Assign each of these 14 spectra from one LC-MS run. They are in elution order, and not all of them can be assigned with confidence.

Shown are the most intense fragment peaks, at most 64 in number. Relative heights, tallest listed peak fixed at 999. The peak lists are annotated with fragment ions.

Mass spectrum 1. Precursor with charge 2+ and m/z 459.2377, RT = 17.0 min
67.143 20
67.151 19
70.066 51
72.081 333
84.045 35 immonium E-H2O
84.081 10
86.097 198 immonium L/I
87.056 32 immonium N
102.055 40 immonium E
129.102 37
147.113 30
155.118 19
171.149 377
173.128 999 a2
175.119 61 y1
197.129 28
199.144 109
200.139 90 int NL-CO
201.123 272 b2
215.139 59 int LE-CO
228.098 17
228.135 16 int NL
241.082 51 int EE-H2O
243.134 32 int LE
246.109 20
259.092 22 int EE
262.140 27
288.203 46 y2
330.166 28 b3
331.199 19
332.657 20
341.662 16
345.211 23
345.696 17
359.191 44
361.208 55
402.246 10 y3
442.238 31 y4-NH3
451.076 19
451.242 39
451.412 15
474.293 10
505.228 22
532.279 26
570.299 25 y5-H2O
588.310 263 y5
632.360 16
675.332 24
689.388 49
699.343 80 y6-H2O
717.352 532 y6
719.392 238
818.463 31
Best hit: SLEEGNLR
Certainty: 80%
Next best: other 20%
Likely co-fragmented peptide: VVSSAIVDK (2+), giving y1 (147.113), b2 (199.144), y2 (262.140), y3 (361.208), y4 (474.293), y6 (632.360), y7 (719.392), y8 (818.463)

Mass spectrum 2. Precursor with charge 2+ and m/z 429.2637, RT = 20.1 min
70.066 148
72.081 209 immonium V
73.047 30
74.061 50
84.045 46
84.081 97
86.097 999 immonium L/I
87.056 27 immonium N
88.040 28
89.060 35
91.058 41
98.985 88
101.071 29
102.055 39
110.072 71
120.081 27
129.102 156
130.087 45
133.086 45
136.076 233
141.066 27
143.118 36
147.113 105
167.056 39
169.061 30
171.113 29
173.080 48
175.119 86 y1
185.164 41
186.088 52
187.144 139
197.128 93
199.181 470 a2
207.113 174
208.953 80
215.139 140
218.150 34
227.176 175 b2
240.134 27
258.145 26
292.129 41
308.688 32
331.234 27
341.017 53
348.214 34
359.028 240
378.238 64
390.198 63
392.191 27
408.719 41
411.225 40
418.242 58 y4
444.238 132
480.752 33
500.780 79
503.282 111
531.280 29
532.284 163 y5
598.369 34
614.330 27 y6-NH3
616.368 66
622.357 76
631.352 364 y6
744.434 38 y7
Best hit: LIVNSVGR
Certainty: 85%
Next best: other 15%
Share of listed intensity explained: 42% | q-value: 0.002 | From protein: E3 ubiquitin-protein ligase listerin (NEZAVI_LOCUS15395, A0A9P0HU82) | Location: 139-146 | Order taken from the database: S5-G7

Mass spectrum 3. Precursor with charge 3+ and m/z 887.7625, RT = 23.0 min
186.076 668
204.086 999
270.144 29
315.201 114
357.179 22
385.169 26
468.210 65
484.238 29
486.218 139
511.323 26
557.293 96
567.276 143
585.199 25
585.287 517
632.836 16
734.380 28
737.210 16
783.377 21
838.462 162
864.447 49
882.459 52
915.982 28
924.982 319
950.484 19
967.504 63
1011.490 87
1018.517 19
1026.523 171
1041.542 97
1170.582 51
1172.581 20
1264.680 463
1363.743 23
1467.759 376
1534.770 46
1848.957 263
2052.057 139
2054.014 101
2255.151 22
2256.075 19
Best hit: none found

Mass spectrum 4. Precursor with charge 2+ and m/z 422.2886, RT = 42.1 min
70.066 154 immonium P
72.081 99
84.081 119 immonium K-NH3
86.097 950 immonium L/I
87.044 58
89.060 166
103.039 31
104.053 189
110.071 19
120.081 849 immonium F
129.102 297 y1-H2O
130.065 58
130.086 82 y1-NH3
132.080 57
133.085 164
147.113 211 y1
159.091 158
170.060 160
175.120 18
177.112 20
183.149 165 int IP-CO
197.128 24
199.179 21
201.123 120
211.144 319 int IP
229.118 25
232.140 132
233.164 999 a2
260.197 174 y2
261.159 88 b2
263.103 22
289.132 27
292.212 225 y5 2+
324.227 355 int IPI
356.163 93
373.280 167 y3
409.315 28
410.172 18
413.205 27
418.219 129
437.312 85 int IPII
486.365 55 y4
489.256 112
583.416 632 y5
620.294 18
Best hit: FIPIILK
Certainty: 45%
Next best: FLPLILK 45%; other 10%

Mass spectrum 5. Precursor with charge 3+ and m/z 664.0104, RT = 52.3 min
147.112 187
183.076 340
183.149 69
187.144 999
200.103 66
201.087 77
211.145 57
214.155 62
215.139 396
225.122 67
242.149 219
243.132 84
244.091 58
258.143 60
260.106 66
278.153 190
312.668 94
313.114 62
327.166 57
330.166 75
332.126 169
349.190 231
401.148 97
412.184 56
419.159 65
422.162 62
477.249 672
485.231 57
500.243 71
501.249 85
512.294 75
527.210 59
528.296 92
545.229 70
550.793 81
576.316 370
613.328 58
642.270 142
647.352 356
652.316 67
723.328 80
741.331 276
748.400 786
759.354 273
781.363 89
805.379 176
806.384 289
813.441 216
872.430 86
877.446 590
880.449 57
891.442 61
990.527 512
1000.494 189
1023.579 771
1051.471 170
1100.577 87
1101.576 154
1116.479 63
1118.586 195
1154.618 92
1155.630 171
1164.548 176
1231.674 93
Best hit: unidentified

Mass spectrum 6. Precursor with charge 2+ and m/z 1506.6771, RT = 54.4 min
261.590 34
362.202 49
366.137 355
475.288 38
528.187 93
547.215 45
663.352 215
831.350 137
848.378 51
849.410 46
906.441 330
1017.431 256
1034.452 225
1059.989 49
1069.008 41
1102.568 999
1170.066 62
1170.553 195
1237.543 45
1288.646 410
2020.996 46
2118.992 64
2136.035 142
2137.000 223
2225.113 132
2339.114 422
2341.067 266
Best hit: none found

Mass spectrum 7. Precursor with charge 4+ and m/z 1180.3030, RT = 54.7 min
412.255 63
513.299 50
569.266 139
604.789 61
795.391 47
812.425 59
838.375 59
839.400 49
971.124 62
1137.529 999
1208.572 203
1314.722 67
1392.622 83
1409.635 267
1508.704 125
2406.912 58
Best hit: unknown

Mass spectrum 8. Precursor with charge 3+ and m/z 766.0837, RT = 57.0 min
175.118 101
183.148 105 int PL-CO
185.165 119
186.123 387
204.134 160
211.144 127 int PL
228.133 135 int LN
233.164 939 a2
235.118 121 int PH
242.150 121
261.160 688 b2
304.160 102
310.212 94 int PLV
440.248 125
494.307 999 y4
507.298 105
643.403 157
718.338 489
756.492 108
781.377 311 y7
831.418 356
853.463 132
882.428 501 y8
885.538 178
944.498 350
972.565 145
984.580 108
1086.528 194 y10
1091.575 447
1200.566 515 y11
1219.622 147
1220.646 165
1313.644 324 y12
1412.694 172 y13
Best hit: IFLNSPLVVLNGFTGDDPHIK
Certainty: 90%
Share of listed intensity explained: 57% | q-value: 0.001 | From protein: Brix domain-containing protein (NEZAVI_LOCUS9631, A0A9P0MPV7) | Location: 133-153 | Order taken from the database: I1-F2, L3-V8, G12-F13, G15-D17, P18-K21

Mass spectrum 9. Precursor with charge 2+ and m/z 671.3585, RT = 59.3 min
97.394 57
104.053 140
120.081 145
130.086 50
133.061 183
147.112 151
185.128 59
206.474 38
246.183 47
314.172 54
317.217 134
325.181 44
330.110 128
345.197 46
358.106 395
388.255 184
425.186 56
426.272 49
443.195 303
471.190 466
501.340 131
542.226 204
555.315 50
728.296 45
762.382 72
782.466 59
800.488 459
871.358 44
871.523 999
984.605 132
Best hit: not identified

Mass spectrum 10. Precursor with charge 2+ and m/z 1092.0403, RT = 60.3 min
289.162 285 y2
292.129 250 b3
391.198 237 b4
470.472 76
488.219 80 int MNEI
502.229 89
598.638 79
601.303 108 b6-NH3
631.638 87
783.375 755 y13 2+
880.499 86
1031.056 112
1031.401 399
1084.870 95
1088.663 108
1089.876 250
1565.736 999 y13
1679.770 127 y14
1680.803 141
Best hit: SGFVLNPPMNEIGYIFDNR
Certainty: 90%
Share of listed intensity explained: 65% | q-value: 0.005 | From protein: Basement membrane-specific heparan sulfate proteoglycan core protein (NEZAVI_LOCUS5247, A0A9P0EID5) | Location: 1851-1869 | Order taken from the database: S1-F3, P7-D17, N18-R19

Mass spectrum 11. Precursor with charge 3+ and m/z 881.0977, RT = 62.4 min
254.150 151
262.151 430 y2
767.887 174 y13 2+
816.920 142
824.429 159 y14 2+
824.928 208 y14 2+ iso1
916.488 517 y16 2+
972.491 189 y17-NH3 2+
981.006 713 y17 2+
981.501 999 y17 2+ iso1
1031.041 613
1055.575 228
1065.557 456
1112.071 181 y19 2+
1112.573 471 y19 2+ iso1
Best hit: DSSEYVEALIRPILTNFSDNDSR
Certainty: 90%
Share of listed intensity explained: 72% | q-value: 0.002 | From protein: Protein VAC14 homolog (NEZAVI_LOCUS4603, A0A9P0ECR6) | Location: 85-107 | Order taken from the database: D1-E4, Y5-V6, A8-L9, R11-D21, S22-R23

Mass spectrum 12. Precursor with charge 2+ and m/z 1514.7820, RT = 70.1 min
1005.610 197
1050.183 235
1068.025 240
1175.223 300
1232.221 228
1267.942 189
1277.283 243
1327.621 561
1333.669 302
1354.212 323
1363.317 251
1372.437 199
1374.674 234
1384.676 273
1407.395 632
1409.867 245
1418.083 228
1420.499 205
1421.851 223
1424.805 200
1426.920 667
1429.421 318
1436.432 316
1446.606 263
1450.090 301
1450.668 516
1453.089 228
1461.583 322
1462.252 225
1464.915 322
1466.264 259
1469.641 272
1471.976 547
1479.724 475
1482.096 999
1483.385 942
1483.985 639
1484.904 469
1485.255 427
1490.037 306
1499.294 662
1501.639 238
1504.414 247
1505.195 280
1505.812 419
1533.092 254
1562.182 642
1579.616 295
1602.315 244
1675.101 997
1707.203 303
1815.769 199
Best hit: no reliable match

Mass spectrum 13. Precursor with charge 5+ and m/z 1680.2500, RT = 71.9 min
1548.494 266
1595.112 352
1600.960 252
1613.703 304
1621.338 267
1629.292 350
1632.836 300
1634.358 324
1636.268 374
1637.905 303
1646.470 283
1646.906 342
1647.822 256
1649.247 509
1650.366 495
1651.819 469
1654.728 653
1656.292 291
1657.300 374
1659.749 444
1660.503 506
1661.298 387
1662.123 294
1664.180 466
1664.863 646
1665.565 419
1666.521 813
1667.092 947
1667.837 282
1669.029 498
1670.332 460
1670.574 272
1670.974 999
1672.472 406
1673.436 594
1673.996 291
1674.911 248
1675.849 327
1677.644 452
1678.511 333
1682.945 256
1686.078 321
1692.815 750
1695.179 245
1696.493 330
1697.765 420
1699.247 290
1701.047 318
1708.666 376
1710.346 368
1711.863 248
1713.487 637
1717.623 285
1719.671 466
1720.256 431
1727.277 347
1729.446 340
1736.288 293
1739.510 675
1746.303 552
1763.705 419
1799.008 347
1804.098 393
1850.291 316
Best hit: unknown

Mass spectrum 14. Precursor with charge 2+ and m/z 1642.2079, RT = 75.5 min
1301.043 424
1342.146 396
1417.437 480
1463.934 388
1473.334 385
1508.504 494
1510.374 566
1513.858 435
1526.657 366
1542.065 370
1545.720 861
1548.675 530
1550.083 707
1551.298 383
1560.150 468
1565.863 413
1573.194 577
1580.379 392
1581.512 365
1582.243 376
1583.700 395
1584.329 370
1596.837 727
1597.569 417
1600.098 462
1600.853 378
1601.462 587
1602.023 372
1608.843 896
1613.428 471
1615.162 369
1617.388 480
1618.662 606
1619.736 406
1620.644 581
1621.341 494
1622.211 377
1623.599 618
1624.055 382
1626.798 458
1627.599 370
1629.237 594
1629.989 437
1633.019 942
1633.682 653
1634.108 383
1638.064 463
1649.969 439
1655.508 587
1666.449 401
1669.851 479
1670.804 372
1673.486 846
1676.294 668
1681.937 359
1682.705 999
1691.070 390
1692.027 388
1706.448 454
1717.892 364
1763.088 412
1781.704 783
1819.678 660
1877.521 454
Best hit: no reliable match

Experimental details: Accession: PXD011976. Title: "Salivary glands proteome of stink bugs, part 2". Species sampled: Nezara viridula. Digestion of the proteins employed trypsin. The data come from Q Exactive Plus.